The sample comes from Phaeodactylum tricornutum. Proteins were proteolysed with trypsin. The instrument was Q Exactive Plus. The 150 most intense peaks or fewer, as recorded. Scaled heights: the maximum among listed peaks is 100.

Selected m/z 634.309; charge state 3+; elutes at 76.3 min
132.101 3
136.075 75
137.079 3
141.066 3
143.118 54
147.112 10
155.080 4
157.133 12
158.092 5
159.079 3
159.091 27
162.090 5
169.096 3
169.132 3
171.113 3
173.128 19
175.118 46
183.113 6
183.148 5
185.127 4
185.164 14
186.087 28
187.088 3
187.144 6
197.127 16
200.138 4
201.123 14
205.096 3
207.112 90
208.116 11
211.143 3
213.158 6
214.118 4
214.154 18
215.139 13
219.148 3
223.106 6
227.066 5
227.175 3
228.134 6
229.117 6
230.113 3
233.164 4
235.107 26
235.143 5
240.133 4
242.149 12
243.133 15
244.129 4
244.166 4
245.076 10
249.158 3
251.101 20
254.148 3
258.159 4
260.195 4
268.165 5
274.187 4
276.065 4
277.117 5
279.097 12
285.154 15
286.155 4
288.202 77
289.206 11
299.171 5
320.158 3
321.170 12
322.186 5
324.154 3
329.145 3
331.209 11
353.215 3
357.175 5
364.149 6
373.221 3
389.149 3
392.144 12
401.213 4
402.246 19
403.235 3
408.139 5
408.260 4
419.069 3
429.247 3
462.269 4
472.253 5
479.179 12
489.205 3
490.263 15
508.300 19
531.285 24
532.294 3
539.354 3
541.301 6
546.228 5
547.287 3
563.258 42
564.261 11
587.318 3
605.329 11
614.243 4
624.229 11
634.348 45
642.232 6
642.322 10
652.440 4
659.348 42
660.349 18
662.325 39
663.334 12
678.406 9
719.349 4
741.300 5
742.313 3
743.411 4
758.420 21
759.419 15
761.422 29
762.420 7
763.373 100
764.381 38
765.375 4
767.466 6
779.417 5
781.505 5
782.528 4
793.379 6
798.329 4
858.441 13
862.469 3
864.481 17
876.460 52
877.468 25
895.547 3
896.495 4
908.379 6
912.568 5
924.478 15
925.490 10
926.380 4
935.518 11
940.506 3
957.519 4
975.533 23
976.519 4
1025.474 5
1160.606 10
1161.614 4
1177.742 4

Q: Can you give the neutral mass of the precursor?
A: In daltons, 1899.905, from (m/z − 1.00728) × 3.

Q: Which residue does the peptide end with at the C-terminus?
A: Arginine, R.

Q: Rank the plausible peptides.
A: SFEDYVGQVLTVC[+57.0215]DLR
Probability correct: 99%
Competing matches: none

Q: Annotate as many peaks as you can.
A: 175.12 is y1; 288.20 is y2; 563.26 is y4; 662.33 is y5; 763.37 is y6; 876.46 is y7; 975.53 is y8; 1160.61 is y10; 235.11 is b2; 364.15 is b3; 479.18 is b4; 642.23 is b5; 741.30 is b6; 798.33 is b7; 926.38 is b8; 158.09 is y1-NH3; 546.23 is y4-NH3; 858.44 is y7-H2O; 957.52 is y8-H2O; 624.23 is b5-H2O; 908.38 is b8-H2O; 207.11 is a2; 614.24 is a5; 173.13 is int(TV-CO); 183.11 is int(TV-H2O); 185.16 is int(VL-CO); 186.09 is int(GQ); 187.14 is int(LT-CO); 197.13 is int(LT-H2O); 200.14 is int(QV-CO); 201.12 is int(TV); 213.16 is int(VL); 215.14 is int(LT); 227.07 is int(ED-H2O); 228.13 is int(QV); 229.12 is int(DL); 245.08 is int(ED); 251.10 is int(DY-CO); 276.07 is int(C[+57.0215]D); 277.12 is int(FE); 279.10 is int(DY); 285.15 is int(VGQ); 320.16 is int(YVG); 389.15 is int(C[+57.0215]DL); 392.14 is int(FED); 408.14 is int(EDY); 136.08 is immonium Y; 137.08 is immonium Y 13C; 187.09 is int(GQ) 13C; 208.12 is a2 13C; 286.16 is int(VGQ) 13C; 289.21 is y2 13C; 564.26 is y4 13C; 663.33 is y5 13C; 764.38 is y6 13C; 877.47 is y7 13C; 1161.61 is y10 13C

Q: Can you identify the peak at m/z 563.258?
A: m/z 563.258 is labelled y4, which refers to the last 4 residues (CDLR), charge 1+.

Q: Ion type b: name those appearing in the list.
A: b2, b3, b4, b5, b6, b7 and b8.